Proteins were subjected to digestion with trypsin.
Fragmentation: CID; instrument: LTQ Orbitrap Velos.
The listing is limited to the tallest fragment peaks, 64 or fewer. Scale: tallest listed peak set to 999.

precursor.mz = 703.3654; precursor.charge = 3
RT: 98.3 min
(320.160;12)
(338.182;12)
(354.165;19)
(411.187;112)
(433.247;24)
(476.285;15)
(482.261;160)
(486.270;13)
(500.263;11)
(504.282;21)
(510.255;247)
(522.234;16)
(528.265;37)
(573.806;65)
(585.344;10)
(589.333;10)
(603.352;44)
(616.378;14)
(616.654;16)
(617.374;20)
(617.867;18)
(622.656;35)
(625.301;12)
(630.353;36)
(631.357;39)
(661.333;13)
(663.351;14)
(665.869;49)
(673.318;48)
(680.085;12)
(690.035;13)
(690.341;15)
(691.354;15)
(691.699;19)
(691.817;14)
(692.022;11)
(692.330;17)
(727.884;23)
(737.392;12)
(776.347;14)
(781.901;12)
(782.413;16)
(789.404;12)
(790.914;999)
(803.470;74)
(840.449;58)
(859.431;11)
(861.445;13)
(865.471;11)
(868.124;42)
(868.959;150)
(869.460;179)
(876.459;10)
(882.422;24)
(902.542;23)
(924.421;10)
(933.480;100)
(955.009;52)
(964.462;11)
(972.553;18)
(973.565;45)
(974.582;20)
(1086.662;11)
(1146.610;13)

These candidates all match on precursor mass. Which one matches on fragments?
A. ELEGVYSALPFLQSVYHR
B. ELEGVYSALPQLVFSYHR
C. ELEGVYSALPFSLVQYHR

A
Compare the matched b and y ions: 11 for A, 9 for B and 9 for C.

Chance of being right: 99%
Matched peaks:
ion	m/z
internal GVY	320.160
b3-H2O	354.165
b4-H2O	411.187
internal PFLQ	486.270
b5-H2O	510.255
b5	528.265
y9++	573.806
y16+++	622.656
y10++	630.353
y5	661.333
y11++	665.869
b6-H2O	673.318
y13-H2O++	781.901
y6	789.404
y13++	790.914
y14++	840.449
y15++	868.959
y15++ isotope	869.460
y16++	933.480
y9	1146.610